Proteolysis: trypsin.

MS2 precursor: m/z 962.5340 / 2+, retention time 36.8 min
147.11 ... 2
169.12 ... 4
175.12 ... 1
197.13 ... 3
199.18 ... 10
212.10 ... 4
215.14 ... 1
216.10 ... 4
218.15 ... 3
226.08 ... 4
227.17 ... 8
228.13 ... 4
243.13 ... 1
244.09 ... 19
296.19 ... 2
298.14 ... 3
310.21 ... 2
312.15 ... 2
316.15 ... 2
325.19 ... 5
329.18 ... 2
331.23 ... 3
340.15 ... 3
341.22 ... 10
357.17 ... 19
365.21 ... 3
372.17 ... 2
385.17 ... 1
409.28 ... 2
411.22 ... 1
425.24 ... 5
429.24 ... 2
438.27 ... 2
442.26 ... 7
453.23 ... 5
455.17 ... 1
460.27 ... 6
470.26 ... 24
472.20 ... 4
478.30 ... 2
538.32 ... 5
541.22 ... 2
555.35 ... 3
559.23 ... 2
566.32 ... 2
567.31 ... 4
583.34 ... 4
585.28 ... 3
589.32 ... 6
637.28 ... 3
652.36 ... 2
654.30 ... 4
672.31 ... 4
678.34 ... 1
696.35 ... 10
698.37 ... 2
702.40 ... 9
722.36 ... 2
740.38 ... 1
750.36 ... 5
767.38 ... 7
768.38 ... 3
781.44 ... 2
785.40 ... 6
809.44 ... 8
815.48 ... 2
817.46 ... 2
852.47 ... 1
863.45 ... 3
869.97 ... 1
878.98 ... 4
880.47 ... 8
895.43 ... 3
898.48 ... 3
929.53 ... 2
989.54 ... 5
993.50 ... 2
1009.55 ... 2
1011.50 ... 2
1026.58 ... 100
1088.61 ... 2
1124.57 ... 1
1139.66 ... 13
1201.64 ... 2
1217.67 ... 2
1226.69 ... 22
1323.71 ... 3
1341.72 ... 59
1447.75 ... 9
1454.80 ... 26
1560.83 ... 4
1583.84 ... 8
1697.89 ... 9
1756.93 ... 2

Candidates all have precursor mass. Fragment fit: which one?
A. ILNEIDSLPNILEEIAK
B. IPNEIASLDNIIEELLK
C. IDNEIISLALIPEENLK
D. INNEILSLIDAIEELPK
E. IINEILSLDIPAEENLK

A (ILNEIDSLPNILEEIAK). The number of matched b and y ions is 22 for A, 3 for B, 9 for C, 2 for D and 9 for E.

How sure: very high
What each peak is: y1 (147.11); a2 (199.18); internal PN (212.10); internal EI-CO (215.14); internal NE-CO (216.10); y2 (218.15); internal NE-H2O (226.08); b2 (227.17); internal LN (228.13); internal EI (243.13); internal NE (244.09); internal IDS-H2O (298.14); internal IDS (316.15); internal LPN (325.19); y3 (331.23); b3 (341.22); internal LNE (357.17); internal LEE (372.17); internal LPNI (438.27); y4-H2O (442.26); b4-NH3 (453.23); y4 (460.27); b4 (470.26); internal NEID (472.20); a5 (555.35); b5-NH3 (566.32); internal PNILE (567.31); b5 (583.34); y5 (589.32); internal PNILEE (696.35); b6 (698.37); y6 (702.40); b7-H2O (767.38); b7-NH3 (768.38); b7 (785.40); y7 (815.48); b8-H2O (880.47); b8 (898.48); y8 (929.53); y9-NH3 (1009.55); y9 (1026.58); y10 (1139.66); y11 (1226.69); y12-H2O (1323.71); y12 (1341.72); b13-NH3 (1447.75); y13 (1454.80); y14 (1583.84); y15 (1697.89)